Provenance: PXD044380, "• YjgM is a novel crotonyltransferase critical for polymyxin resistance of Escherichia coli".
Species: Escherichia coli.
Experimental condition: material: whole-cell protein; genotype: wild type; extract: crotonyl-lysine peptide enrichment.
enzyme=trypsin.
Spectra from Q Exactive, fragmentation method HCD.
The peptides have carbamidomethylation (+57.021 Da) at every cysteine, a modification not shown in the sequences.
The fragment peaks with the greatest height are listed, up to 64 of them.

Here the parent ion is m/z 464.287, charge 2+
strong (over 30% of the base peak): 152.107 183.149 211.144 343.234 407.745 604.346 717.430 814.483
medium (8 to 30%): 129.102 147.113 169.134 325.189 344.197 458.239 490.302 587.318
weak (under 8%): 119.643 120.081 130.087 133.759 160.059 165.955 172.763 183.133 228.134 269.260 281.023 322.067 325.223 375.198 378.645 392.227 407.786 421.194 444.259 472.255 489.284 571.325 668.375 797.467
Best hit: LPLNFK[Crotonyl]K
Conf.: 99%
Mods: crotonylation on K6 | Theoretical neutral mass: 926.5589 Da | Share of listed intensity explained: 84% | Bonds covered: 6 of 6 | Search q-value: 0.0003 | Measured neutral mass: 926.559 Da
Fragment ions: 183.149: a2, 407.745: y6++, 717.430: y5, 604.346: y4, 343.234: y2, 211.144: b2, 814.483: y6, 490.302: y3, 458.239: internal NFK[Crotonyl], 325.189: internal PLN, 147.113: y1, 587.318: y4-NH3, 129.102: y1-H2O, 344.197: internal FK[Crotonyl], 668.375: internal PLNFK[Crotonyl], 130.087: y1-NH3, 325.223: y2-H2O, 228.134: internal LN, 472.255: internal PLNF, 120.081: immonium F, 571.325: internal LNFK[Crotonyl]